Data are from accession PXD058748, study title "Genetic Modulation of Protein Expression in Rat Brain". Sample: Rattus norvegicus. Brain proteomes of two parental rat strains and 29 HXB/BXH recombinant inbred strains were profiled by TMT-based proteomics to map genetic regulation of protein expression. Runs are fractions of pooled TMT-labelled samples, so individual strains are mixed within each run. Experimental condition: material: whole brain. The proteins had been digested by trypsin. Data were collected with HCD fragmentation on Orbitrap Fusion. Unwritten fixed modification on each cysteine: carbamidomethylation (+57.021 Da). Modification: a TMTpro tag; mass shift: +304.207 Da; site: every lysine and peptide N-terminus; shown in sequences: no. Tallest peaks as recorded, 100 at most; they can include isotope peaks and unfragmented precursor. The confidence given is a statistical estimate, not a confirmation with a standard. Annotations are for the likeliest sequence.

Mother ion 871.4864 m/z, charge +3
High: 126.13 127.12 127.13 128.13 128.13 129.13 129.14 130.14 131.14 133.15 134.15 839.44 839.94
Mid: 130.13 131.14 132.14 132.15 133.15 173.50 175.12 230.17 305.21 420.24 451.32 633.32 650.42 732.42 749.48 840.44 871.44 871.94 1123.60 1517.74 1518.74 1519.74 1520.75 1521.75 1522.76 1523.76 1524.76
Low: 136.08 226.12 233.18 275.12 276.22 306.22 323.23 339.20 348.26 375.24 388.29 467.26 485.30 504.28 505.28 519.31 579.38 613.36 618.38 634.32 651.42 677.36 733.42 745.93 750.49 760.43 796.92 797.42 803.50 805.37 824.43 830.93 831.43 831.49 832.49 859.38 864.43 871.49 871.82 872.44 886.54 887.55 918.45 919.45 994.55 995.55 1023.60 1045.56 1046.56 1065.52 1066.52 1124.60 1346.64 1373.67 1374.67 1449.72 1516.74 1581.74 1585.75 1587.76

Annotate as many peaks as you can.
y1 +K (451.32) | y2 +Q (579.38) | y3 +A (650.42) | y4 +V (749.48) | y5 +H (886.54) | y6 +H (1023.60) | b1 +D (420.24) | b2 +V (519.31) | b3 +V (618.38) | b4 +N (732.42) | b5 +V (831.49) | b6 +Y (994.55) | b7 +E (1123.60) | a5 (803.50) | precursor+++ (871.49) | imm Y (136.08) | cleaved tag (305.21) | reporter (126.13) | reporter (127.12) | reporter (127.13) | reporter (128.13) | reporter (128.13) | reporter (129.13) | reporter (129.14) | reporter (130.13) | reporter (130.14) | reporter (131.14) | reporter (131.14) | reporter (132.14) | reporter (132.15) | reporter (133.15) | reporter (133.15) | reporter (134.15) | cleaved tag iso1 (306.22) | y3 iso1 (651.42) | b4 iso1 (733.42) | y4 iso1 (750.49) | b5 iso1 (832.49) | precursor+++ iso1 (871.82) | y5 iso1 (887.55) | b6 iso1 (995.55) | b7 iso1 (1124.60)

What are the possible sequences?
- DVVNVYEPQLQHHVAQK - 99%